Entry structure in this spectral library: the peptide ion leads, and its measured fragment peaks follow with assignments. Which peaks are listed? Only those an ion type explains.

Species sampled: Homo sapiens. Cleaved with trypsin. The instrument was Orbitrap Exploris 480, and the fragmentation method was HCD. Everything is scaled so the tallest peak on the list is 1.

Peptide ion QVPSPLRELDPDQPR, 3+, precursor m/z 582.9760
175.119 (0.245) y1
200.140 (0.721) a2
210.124 (0.153) b2-H2O
211.108 (0.039) b2-NH3
228.134 (0.153) b2
255.145 (0.074) y2-NH3
272.171 (0.070) y2
306.658 (0.052) y5 2+
400.229 (0.302) y3
507.267 (0.042) y13 3+
612.308 (0.832) y5
668.355 (0.261) y11 2+
711.870 (0.153) y12 2+
724.402 (0.119) internal PLRELD
751.397 (0.052) y13-H2O 2+
751.888 (0.071) y13-NH3 2+
760.397 (1.000) y13 2+
890.481 (0.044) b8-NH3
969.467 (0.044) y8
Estimated confidence: 0.99

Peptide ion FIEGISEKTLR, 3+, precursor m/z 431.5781
120.081 (1.000) immonium F
143.118 (0.084) internal GI-CO
157.109 (0.015) y1-H2O
158.093 (0.037) y1-NH3
159.076 (0.055) internal EG-CO
169.060 (0.024) internal EG-H2O
171.114 (0.018) internal GI
173.128 (0.071) internal IS-CO
175.119 (0.145) y1
183.113 (0.023) internal IS-H2O
187.071 (0.052) internal EG
189.086 (0.015) internal SE-CO
197.129 (0.019) internal TL-H2O
201.124 (0.046) internal IS
215.140 (0.044) internal TL
217.081 (0.016) internal SE
233.165 (0.360) a2
240.134 (0.030) internal EK-H2O
243.134 (0.042) internal IE
258.144 (0.046) internal EK
261.161 (0.060) b2
288.203 (0.034) y2
300.156 (0.044) internal IEG
367.214 (0.082) y6 2+
389.248 (0.095) y3
423.755 (0.027) y7 2+
452.267 (0.102) y8 2+
507.781 (0.134) y9-H2O 2+
516.787 (0.073) y9 2+
573.326 (0.024) y10 2+
646.387 (0.070) y5
715.406 (0.032) y6-H2O
733.419 (0.301) y6
846.502 (0.018) y7
903.525 (0.091) y8
1032.569 (0.034) y9
Estimated confidence: 0.99